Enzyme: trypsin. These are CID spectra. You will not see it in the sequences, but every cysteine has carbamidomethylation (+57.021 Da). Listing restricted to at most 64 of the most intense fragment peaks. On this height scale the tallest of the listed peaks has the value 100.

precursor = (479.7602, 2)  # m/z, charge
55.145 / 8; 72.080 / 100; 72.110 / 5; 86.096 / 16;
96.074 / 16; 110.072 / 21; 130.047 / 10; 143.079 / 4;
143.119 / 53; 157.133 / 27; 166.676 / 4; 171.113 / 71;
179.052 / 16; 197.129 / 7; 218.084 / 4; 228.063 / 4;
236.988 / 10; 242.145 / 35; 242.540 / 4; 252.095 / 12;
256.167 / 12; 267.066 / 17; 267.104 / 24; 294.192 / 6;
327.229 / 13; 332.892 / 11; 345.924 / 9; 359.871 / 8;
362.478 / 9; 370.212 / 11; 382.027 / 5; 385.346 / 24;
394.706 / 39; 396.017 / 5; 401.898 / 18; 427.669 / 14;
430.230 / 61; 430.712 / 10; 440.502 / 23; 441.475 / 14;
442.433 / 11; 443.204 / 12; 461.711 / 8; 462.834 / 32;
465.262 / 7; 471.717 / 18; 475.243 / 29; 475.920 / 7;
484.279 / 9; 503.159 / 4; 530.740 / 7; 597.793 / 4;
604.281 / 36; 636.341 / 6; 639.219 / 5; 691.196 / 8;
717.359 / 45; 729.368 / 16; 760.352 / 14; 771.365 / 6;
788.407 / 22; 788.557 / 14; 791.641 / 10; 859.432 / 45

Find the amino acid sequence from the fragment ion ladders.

Given a precursor m/z of 479.7602 and a charge of 2+, the neutral mass equals 957.506 Da.

In the y series, reading runs from the C-terminus and begins at water plus a proton (19.018):
y? 475.243: +456.225 = residues left unassigned
y? 604.281: +129.038 = E
y? 717.359: +113.078 = L/I
y? 788.407: +71.048 = A
y? 859.432: +71.025 = A
From the last y ion up to MH+: 99.08 = V

Take a proton (1.007) as the start and read the b series from the N-terminus:
b2 171.113: +170.106 = maybe A + V, or G + L/I; order not shown
b3 242.145: +71.032 = A
b5 484.279: +242.134 = maybe E + L/I, or K + N; order not shown
From the final b ion to the whole peptide (MH+ minus water): 456.22 = residues left unassigned

The steps fix VAALE<456.225>, where a mass stands for residues that they leave open. L = Leu or Ile.

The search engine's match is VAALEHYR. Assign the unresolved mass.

- HYR: calculated 456.223, observed 456.225
Total: 957.503 Da calculated, 957.506 Da from the precursor.

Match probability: 99%
Labelled peaks:
mz,ion
72.080,imm. V
86.096,imm. L/I
110.072,imm. H
143.119,a2
171.113,b2
242.145,b3
256.167,AAL internal
394.706,y6 2+
430.230,y7 2+
475.243,y3
484.279,b5
604.281,y4
717.359,y5
771.365,y6-NH3
788.407,y6
859.432,y7